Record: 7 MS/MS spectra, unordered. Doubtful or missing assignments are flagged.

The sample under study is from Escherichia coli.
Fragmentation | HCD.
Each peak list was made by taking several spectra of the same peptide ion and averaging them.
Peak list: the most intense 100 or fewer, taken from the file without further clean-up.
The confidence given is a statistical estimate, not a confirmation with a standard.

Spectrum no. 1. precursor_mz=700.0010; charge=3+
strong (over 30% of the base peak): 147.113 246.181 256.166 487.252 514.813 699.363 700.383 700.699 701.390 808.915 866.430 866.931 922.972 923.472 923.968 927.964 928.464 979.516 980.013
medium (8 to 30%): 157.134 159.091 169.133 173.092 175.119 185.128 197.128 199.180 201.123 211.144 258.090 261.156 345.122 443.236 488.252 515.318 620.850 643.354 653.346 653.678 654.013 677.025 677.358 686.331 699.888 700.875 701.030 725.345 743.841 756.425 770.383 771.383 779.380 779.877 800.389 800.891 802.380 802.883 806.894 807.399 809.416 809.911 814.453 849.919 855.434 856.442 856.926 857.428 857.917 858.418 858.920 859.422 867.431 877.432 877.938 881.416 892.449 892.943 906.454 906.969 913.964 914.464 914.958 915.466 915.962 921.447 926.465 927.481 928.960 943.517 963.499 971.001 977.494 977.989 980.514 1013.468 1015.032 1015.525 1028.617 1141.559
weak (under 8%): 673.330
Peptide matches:
  C(+57.02)PSPVWMVKDQPWPEGGK, probability 99%
Theoretical neutral mass: 2096.9812 Da; Backbone bonds with an ion: 11 of 17; Organism: Escherichia coli
Marked peaks:
* 147.113 = y1
* 261.156 = y3
* 487.252 = y5
* 673.330 = y6
* 770.383 = y7
* 1013.468 = y9
* 1141.559 = y10
* 686.331 = y12 2+
* 779.380 = y13 2+
* 877.432 = y15 2+
* 258.090 = b2
* 345.122 = b3
* 881.416 = y8-NH3
* 159.091 = Imm-W
* 488.252 = y5 13C
* 771.383 = y7 13C
* 779.877 = y13 2+ 13C
* 877.938 = y15 2+ 13C

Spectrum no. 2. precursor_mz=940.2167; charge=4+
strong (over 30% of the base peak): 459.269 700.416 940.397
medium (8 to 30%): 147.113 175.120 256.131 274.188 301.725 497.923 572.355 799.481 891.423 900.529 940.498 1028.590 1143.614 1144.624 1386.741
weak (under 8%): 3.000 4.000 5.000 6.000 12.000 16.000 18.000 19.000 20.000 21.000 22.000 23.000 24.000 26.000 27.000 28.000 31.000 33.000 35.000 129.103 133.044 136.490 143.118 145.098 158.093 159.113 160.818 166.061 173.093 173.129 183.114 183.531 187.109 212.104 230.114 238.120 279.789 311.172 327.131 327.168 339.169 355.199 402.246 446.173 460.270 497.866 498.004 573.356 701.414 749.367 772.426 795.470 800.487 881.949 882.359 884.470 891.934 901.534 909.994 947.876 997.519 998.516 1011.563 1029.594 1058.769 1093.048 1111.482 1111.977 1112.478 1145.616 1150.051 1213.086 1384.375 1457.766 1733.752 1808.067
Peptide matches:
  ATTVN(+0.98)GGTVHFKGEVVN(+0.98)AAC(+57.02)AVDAGSVDQTVQLGQVR, probability 90%
Theoretical neutral mass: 3756.8377 Da; Backbone bonds with an ion: 13 of 36; Organism: Escherichia coli
Marked peaks:
* 175.120 = y1
* 274.188 = y2
* 402.246 = y3
* 459.269 = y4
* 572.355 = y5
* 700.416 = y6
* 799.481 = y7
* 900.529 = y8
* 1028.590 = y9
* 1143.614 = y10
* 1386.741 = y13
* 1457.766 = y14
* 173.093 = b2
* 158.093 = y1-NH3
* 1011.563 = y9-NH3
* 256.131 = b3-H2O
* 355.199 = b4-H2O
* 145.098 = a2
* 159.113 = int. SV-CO
* 187.109 = int. SV
* 212.104 = int. QT-H2O
* 230.114 = int. QT
* 446.173 = int. C(+57.02)AVD
* 133.044 = Imm-C(cam)
* 460.270 = y4 13C
* 573.356 = y5 13C
* 701.414 = y6 13C
* 800.487 = y7 13C
* 901.534 = y8 13C
* 1029.594 = y9 13C
* 1144.624 = y10 13C
* 1145.616 = y10 13C2

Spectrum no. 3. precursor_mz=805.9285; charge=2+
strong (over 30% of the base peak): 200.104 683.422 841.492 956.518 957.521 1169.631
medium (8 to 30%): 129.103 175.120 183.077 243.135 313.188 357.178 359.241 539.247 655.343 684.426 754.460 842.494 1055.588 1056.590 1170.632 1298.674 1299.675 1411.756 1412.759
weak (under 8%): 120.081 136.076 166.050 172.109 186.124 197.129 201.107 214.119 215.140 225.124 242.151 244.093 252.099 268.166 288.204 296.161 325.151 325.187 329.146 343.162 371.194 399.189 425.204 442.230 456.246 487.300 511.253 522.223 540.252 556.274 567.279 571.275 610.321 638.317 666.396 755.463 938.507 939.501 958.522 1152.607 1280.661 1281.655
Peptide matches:
  AQLENVDSAPVQALR, probability 99%
Theoretical neutral mass: 1609.8424 Da; Backbone bonds with an ion: 12 of 14
Marked peaks:
* 175.120 = y1
* 288.204 = y2
* 359.241 = y3
* 487.300 = y4
* 683.422 = y6
* 754.460 = y7
* 841.492 = y8
* 956.518 = y9
* 1055.588 = y10
* 1169.631 = y11
* 1298.674 = y12
* 1411.756 = y13
* 200.104 = b2
* 313.188 = b3
* 442.230 = b4
* 556.274 = b5
* 655.343 = b6
* 666.396 = y6-NH3
* 938.507 = y9-H2O
* 1152.607 = y11-NH3
* 1280.661 = y12-H2O
* 1281.655 = y12-NH3
* 183.077 = b2-NH3
* 296.161 = b3-NH3
* 425.204 = b4-NH3
* 539.247 = b5-NH3
* 638.317 = b6-NH3
* 172.109 = a2
* 186.124 = int. NV-CO
* 197.129 = int. PV
* 214.119 = int. NV
* 215.140 = int. LE-CO
* 225.124 = int. LE-H2O
* 242.151 = int. QL
* 243.135 = int. LE
* 244.093 = int. EN
* 268.166 = int. APV
* 325.151 = int. ENV-H2O
* 325.187 = int. PVQ
* 329.146 = int. NVD
* 343.162 = int. ENV
* 357.178 = int. LEN
* 371.194 = int. QLE
* 456.246 = int. LENV
* 201.107 = b2 13C
* 540.252 = b5-NH3 13C
* 684.426 = y6 13C
* 755.463 = y7 13C
* 842.494 = y8 13C
* 939.501 = y9-H2O 13C
* 957.521 = y9 13C
* 958.522 = y9 13C2
* 1056.590 = y10 13C
* 1170.632 = y11 13C
* 1299.675 = y12 13C
* 1412.759 = y13 13C

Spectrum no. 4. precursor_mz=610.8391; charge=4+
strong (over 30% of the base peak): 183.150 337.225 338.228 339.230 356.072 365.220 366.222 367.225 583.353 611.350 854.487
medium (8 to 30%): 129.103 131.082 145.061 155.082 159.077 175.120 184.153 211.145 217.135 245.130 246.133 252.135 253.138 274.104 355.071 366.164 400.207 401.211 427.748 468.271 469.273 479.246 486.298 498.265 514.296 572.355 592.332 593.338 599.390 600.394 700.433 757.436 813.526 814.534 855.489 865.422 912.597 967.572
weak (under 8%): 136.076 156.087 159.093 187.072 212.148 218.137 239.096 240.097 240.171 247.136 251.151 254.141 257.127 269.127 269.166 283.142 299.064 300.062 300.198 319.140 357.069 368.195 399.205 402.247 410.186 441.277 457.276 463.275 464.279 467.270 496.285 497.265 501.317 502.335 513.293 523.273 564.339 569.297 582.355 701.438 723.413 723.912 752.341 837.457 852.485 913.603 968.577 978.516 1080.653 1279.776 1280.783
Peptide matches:
  ASFGN(+0.98)VHGVYKPGNVVLTPTILR, probability 70%
  ASFGNVHGVYKPGN(+0.98)VVLTPTILR, probability 15%
Same sequence; the site is what is uncertain.
Organism: Escherichia coli
Marked peaks (first sequence):
* 175.120 = y1
* 502.335 = y4
* 599.390 = y5
* 300.198 = y5 2+
* 700.433 = y6
* 813.526 = y7
* 912.597 = y8
* 1279.776 = y12
* 159.077 = b2
* 582.355 = y5-NH3
* 583.353 = y11-NH3 2+
* 131.082 = a2
* 136.076 = Imm-Y
* 600.394 = y5 13C
* 701.438 = y6 13C
* 814.534 = y7 13C
* 913.603 = y8 13C
* 1280.783 = y12 13C

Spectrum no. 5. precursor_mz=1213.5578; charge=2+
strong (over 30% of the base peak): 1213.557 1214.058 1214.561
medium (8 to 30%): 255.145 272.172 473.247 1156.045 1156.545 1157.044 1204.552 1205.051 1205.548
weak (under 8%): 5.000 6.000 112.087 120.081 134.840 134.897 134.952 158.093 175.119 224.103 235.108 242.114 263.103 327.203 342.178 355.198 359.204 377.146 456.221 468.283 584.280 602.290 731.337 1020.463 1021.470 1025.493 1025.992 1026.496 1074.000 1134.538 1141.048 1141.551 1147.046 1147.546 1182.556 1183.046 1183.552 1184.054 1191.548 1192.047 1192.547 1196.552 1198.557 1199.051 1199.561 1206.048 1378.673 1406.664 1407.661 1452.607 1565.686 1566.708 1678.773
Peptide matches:
  DFNPSGIILSGGPESTTEENSPR and a sodium ion in place of a proton (+21.982 Da), position not fixed by the fragments, probability 90%
Organism: Escherichia coli
Marked peaks:
* 175.119 = y1
* 272.172 = y2
* 359.204 = y3
* 473.247 = y4
* 602.290 = y5
* 1020.463 = y9
* 1025.493 = y20 2+
* 1156.045 = y22 2+
* 263.103 = b2
* 377.146 = b3
* 731.337 = b7
* 1406.664 = b14
* 158.093 = y1-NH3
* 255.145 = y2-NH3
* 342.178 = y3-NH3
* 456.221 = y4-NH3
* 584.280 = y5-H2O
* 1074.000 = y21-NH3 2+
* 1147.046 = y22-H2O 2+
* 1678.773 = b17-NH3
* 235.108 = a2
* 1378.673 = a14
* 1204.552 = precursor-H2O 2+
* 1205.051 = precursor-NH3 2+
* 1213.557 = precursor 2+
* 224.103 = int. PSG-H2O
* 242.114 = int. PSG
* 355.198 = int. PSGI
* 468.283 = int. PSGII
* 112.087 = Imm-R-NH3
* 120.081 = Imm-F
* 1021.470 = y9 13C
* 1025.992 = y20 2+ 13C
* 1026.496 = y20 2+ 13C2
* 1147.546 = y22-H2O 2+ 13C
* 1156.545 = y22 2+ 13C
* 1157.044 = y22 2+ 13C2
* 1205.548 = precursor-NH3 2+ 13C
* 1206.048 = precursor-NH3 2+ 13C2
* 1214.058 = precursor 2+ 13C
* 1214.561 = precursor 2+ 13C2
* 1407.661 = b14 13C

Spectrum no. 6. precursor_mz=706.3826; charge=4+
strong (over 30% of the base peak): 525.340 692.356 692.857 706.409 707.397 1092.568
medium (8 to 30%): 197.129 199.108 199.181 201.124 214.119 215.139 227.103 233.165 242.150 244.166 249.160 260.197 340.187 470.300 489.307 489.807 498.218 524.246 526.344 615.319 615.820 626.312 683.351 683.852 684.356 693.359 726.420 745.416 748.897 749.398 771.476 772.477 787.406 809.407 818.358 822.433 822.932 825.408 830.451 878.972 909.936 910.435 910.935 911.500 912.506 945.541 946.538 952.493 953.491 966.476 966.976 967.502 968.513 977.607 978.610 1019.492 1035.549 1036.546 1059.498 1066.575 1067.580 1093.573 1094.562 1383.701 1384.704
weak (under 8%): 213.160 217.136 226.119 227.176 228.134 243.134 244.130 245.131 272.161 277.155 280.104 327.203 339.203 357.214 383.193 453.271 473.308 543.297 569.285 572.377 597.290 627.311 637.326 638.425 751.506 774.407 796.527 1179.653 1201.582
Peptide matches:
  DKLLPLGDDVIFIPGHGPLSTLGYER, probability 99%
Theoretical neutral mass: 2821.5014 Da; Backbone bonds with an ion: 14 of 25; Organism: Escherichia coli
Marked peaks:
* 524.246 = y4
* 637.326 = y5
* 825.408 = y7
* 1035.549 = y9
* 1092.568 = y10
* 615.319 = y11 2+
* 1383.701 = y13
* 692.356 = y13 2+
* 748.897 = y14 2+
* 822.433 = y15 2+
* 878.972 = y16 2+
* 244.130 = b2
* 357.214 = b3
* 470.300 = b4
* 967.502 = b9
* 1066.575 = b10
* 1179.653 = b11
* 683.351 = y13-H2O 2+
* 226.119 = b2-H2O
* 227.103 = b2-NH3
* 339.203 = b3-H2O
* 340.187 = b3-NH3
* 453.271 = b4-NH3
* 272.161 = int. TLG
* 383.193 = int. PLGD
* 473.308 = int. VIFI
* 498.218 = int. PLGDD
* 597.290 = int. PLGDDV
* 615.820 = y11 2+ 13C
* 683.852 = y13-H2O 2+ 13C
* 684.356 = y13-H2O 2+ 13C2
* 692.857 = y13 2+ 13C
* 693.359 = y13 2+ 13C2
* 749.398 = y14 2+ 13C
* 822.932 = y15 2+ 13C
* 968.513 = b9 13C
* 1036.546 = y9 13C
* 1067.580 = b10 13C
* 1093.573 = y10 13C
* 1094.562 = y10 13C2
* 1384.704 = y13 13C

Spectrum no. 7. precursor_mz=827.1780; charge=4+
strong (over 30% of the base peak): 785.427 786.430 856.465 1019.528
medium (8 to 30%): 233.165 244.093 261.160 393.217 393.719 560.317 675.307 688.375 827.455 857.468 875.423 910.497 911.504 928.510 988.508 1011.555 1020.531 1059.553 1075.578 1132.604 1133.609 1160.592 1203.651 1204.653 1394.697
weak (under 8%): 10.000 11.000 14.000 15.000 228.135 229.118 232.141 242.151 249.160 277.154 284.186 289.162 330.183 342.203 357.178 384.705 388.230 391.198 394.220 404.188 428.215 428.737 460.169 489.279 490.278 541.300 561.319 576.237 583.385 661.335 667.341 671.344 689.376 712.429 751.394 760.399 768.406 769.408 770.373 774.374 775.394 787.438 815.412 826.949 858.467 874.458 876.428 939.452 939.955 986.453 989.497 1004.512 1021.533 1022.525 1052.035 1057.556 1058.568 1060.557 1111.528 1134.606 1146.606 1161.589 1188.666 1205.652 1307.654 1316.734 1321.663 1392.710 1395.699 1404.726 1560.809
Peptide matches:
  DLIKIEN(+0.98)TFLSEDQVDQLALYAPQATVNR, probability 99%
Theoretical neutral mass: 3304.6827 Da; Backbone bonds with an ion: 19 of 28; Organism: Escherichia coli
Marked peaks:
* 289.162 = y2
* 388.230 = y3
* 489.279 = y4
* 560.317 = y5
* 688.375 = y6
* 785.427 = y7
* 393.217 = y7 2+
* 856.465 = y8
* 428.737 = y8 2+
* 1019.528 = y9
* 1132.604 = y10
* 1203.651 = y11
* 1316.734 = y12
* 229.118 = b2
* 342.203 = b3
* 583.385 = b5
* 712.429 = b6
* 928.510 = b8
* 1075.578 = b9
* 1188.666 = b10
* 1404.726 = b12
* 1052.035 = b18 2+
* 671.344 = y6-NH3
* 768.406 = y7-NH3
* 384.705 = y7-NH3 2+
* 910.497 = b8-H2O
* 1057.556 = b9-H2O
* 815.412 = b14-H2O 2+
* 228.135 = int. QV
* 233.165 = int. FL-CO
* 242.151 = int. QL
* 244.093 = int. DQ
* 249.160 = int. LY-CO
* 261.160 = int. FL
* 277.154 = int. LY
* 357.178 = int. DQL
* 428.215 = int. DQLA
* 460.169 = int. SEDQ
* 393.719 = y7 2+ 13C
* 394.220 = y7 2+ 13C2
* 490.278 = y4 13C
* 561.319 = y5 13C
* 689.376 = y6 13C
* 769.408 = y7-NH3 13C
* 786.430 = y7 13C
* 787.438 = y7 13C2
* 857.468 = y8 13C
* 858.467 = y8 13C2
* 911.504 = b8-H2O 13C
* 1020.531 = y9 13C
* 1021.533 = y9 13C2
* 1022.525 = y9 13C3
* 1058.568 = b9-H2O 13C
* 1133.609 = y10 13C
* 1134.606 = y10 13C2
* 1204.653 = y11 13C
* 1205.652 = y11 13C2